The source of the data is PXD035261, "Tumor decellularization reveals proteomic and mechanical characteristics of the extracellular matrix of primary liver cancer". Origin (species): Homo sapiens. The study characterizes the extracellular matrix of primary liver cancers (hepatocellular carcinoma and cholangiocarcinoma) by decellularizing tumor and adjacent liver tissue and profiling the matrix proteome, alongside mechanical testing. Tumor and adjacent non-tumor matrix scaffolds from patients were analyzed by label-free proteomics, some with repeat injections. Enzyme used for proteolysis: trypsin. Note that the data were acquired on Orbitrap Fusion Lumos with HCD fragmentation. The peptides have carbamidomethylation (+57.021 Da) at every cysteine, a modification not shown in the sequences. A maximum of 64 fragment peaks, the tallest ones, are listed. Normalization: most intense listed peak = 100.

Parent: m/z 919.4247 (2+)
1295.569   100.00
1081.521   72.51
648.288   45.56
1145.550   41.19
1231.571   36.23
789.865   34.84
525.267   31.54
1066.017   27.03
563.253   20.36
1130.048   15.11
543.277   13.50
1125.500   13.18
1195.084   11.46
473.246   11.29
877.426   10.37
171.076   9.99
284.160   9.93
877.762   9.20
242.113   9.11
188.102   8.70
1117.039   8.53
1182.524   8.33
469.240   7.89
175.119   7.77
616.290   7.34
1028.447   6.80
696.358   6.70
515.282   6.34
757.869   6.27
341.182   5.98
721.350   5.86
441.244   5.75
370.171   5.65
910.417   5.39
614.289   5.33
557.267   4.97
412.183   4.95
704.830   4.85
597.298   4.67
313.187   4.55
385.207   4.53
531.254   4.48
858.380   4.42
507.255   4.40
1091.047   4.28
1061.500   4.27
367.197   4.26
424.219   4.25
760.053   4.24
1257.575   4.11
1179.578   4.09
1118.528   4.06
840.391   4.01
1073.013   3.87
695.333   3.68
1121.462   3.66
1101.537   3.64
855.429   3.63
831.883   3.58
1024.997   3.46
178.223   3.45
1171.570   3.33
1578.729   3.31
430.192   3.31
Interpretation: TGTP[Oxidation]GLP[Oxidation]GPP[Oxidation]GPM[Oxidation]GPP[Oxidation]GDR - 50%; else TGTP[Oxidation]GLP[Oxidation]GPP[Oxidation]GP[Oxidation]MGPP[Oxidation]GDR - 15%; else something else - 35%
Same sequence; the site is what is uncertain.
Neutral mass: 1836.835 Da
Peak annotations, taking the likeliest candidate:
int. P[Oxidation]G	171.076
y1	175.119
b3-H2O	242.113
int. P[Oxidation]GL	284.160
int. GLP[Oxidation]G	341.182
int. TP[Oxidation]GL	385.207
b5-H2O	412.183
b5	430.192
a6	515.282
b6-H2O	525.267
y11-CH4SO^2	531.254
b6	543.277
y5	557.267
y11^2	563.253
y6	614.289
y13-CH4SO^2	616.290
y13^2	648.288
b8-H2O	695.333
y14^2	704.830
y16-CH4SO^2	757.869
y16^2	789.865
y17-NH3^2	831.883
y17^2	840.391
y8	858.380
p-H2O^2	910.417
y10	1028.447
y11-CH4SO	1061.500
y12-CH4SO	1118.528
y11	1125.500
y12	1182.524
y13-CH4SO	1231.571
y13	1295.569
y16	1578.729